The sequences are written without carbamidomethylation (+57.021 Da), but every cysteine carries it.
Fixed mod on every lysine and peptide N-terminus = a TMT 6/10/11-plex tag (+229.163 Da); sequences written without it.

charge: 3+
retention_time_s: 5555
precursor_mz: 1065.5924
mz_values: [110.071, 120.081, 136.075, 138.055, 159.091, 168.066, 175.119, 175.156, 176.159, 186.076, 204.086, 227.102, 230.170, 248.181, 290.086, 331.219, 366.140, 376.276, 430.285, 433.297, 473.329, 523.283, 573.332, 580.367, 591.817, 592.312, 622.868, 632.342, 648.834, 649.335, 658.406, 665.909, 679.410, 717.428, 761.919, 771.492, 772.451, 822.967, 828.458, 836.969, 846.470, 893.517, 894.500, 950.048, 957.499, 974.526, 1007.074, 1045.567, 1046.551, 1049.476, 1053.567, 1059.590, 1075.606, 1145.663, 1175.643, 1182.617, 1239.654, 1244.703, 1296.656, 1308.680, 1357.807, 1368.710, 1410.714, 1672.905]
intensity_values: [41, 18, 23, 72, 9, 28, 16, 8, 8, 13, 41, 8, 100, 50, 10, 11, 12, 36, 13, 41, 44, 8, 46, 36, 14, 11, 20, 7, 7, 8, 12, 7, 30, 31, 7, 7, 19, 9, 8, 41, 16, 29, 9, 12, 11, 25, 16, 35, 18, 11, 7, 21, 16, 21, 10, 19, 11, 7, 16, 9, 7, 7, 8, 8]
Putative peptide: TVGGKEDVIWELLNHAQEHFGK (99%)
Mods: only the fixed ones | Matched intensity: 64% | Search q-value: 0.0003 | Protein: Serotransferrin (TF, Q29443) | Protein positions: 278-299 | Organism: Bos taurus | Residues the ladder does not order: G3-D7
Peaks accounted for: 110.071: Imm-H, 120.081: Imm-F, 159.091: Imm-W, 230.170: whole tag, 331.219: b1+, 376.276: y1+, 430.285: b2+, 433.297: y2+, 523.283: y7++, 573.332: b7++, 580.367: y3+, 591.817: y8++, 622.868: b8++, 648.834: y9++, 649.335: y9++ 13C, 679.410: b9++, 717.428: y4+, 761.919: y11++, 772.451: b10++, 828.458: y5-H2O+, 836.969: b11++, 846.470: y5+, 893.517: b12++, 950.048: b13++, 957.499: y6-NH3+, 974.526: y6+, 1007.074: b14++, 1045.567: y7+, 1059.590: precursor-H2O+++, 1075.606: b15++, 1145.663: b7+, 1182.617: y8+, 1239.654: b18++, 1244.703: b8+, 1296.656: y9+, 1357.807: b9+, 1672.905: b11+

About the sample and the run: The sample comes from Bos taurus. Conditions of this sample: material: serum; time: 12-24 h after calving; mixed groups: retained placenta and physiologic puerperium samples plus pooled internal standard. The peptides result from digestion with trypsin. Measurements were performed with Q Exactive as the instrument.